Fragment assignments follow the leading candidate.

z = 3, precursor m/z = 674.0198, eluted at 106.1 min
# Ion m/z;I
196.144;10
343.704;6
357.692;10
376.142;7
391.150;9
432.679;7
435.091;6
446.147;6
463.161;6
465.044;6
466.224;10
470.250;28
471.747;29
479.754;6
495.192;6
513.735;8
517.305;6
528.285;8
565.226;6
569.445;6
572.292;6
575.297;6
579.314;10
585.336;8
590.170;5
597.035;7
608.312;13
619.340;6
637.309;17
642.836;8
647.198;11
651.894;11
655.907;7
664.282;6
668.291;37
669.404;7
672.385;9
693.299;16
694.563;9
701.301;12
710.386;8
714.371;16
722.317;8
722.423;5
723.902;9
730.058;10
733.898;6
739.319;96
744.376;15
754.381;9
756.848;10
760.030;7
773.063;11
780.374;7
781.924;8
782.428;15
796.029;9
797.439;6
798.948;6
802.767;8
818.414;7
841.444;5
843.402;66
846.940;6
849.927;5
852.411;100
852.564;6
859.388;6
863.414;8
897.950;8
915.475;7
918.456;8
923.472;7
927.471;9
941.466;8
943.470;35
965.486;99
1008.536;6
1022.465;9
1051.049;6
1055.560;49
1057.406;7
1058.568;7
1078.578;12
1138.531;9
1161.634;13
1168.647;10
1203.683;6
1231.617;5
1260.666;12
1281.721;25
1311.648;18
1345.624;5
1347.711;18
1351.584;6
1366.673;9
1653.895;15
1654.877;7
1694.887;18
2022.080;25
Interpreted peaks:
852.411 → y8
965.486 → y9
781.924 → y15^2
672.385 → b6
1055.560 → b10
1168.647 → b11
782.428 → b7-H2O
Top candidate: MLNVTLQGPTLNGTFAQSK (doubtful)

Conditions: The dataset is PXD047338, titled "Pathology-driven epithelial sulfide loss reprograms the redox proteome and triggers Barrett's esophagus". organism=Homo sapiens. Recorded for this sample: material: esophageal biopsy. Peptides were generated by digestion with trypsin. Instrument for these spectra: timsTOF Pro 2.